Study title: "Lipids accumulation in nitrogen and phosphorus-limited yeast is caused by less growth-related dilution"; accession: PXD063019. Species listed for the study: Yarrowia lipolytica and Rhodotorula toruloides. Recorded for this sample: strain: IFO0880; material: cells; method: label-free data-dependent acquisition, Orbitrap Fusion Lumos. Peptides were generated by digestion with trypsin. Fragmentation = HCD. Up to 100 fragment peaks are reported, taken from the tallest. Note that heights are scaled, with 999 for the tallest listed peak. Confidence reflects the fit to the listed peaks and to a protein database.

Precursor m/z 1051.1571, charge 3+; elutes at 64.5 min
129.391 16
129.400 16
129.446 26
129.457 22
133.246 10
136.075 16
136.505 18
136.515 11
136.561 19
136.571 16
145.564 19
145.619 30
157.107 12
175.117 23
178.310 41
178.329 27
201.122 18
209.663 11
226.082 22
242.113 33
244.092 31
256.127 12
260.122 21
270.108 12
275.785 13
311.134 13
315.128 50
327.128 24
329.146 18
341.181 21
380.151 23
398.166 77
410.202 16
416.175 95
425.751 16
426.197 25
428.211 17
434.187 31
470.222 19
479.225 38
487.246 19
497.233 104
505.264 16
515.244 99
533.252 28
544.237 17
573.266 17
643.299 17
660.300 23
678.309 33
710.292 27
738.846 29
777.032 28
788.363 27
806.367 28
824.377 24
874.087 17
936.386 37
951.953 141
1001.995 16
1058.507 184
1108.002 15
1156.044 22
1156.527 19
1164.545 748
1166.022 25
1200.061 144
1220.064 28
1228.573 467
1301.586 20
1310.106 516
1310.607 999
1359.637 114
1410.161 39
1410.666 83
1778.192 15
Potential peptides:
1. SSSATVYGAPDNVPISESSPLRPESC[Nethylmaleimide]YGR (confidence 0.90)
Modified residues: N-ethylmaleimide on C26
Calculated mass: 3150.4564 Da
Intensity explained: 83%
Cleavages seen: 12 of 28
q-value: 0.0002
Species: Rhodotorula toruloides
Measured neutral mass: 3150.449 Da
Specificity: one end was not made by the enzyme
Order not fixed by the main ion series: S1-A4, P10-D11, N12-V13, P14-E17, S18-R22, P23-E24, S25-G28
Fragment matches: 175.117 -> y(1)+, 710.292 -> y(5)+, 936.386 -> y(7)+, 738.846 -> y(12)++, 951.953 -> y(16)++, 1058.507 -> y(18)++, 1164.545 -> y(20)++, 1200.061 -> y(21)++, 1228.573 -> y(22)++, 1310.106 -> y(23)++, 1359.637 -> y(24)++, 1410.161 -> y(25)++, 434.187 -> b(5)+, 533.252 -> b(6)+, 824.377 -> b(9)+, 157.107 -> y(1)-H2O+, 643.299 -> y(10)-NH3++, 1220.064 -> y(22)-NH3++, 1301.586 -> y(23)-NH3++, 244.092 -> b(3)-H2O+, 315.128 -> b(4)-H2O+, 416.175 -> b(5)-H2O+, 515.244 -> b(6)-H2O+, 678.309 -> b(7)-H2O+, 806.367 -> b(9)-H2O+, 201.122 -> int TV, 242.113 -> int SAT-H2O, 260.122 -> int SAT, 327.128 -> int PDN, 329.146 -> int DNV, 398.166 -> int APDN, 426.197 -> int PDNV, 136.075 -> imm(Y), 1310.607 -> y(23)++ M+1, 1410.666 -> y(25)++ M+1